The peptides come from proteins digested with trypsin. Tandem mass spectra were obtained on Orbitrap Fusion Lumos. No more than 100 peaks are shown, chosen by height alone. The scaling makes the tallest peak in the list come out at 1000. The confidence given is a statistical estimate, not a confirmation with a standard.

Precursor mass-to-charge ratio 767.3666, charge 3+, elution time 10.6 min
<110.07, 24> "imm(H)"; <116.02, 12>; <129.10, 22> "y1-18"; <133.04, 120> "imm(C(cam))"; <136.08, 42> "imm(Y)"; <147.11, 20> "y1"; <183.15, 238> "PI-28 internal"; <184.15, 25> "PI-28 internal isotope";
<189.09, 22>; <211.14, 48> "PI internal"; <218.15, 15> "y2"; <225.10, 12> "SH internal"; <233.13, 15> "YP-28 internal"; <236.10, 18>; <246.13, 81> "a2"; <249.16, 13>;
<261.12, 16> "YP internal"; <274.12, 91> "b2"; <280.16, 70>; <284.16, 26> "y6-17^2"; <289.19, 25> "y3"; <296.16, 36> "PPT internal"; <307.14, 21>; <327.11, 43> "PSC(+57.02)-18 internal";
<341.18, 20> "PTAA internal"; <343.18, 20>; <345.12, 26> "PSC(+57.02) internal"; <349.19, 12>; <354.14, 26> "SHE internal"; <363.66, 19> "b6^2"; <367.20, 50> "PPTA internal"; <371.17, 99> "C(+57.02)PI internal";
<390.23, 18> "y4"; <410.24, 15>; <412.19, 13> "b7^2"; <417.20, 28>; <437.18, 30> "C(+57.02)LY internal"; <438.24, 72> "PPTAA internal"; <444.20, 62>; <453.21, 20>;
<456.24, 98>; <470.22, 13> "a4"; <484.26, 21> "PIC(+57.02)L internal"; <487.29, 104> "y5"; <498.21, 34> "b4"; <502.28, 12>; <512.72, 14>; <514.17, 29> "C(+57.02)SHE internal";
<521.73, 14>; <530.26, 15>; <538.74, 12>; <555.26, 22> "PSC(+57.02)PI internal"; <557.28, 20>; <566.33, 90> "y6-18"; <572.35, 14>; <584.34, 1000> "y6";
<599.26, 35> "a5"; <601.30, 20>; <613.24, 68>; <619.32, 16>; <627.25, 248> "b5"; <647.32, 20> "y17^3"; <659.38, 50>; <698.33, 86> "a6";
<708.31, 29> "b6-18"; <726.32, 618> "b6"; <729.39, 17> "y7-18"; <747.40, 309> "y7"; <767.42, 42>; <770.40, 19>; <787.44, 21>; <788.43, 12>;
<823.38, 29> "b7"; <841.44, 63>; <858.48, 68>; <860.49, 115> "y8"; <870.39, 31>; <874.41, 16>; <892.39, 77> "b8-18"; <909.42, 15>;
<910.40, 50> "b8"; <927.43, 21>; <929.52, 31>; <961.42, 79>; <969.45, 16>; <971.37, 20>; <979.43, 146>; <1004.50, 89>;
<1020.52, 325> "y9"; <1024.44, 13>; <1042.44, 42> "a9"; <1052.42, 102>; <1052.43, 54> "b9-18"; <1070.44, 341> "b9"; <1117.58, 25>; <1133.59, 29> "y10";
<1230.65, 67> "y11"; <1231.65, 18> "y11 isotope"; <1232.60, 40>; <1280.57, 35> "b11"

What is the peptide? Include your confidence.
IC(+57.02)SHEVPSC(+57.02)PIC(+57.02)LYPPTAAK [near certain, 99%]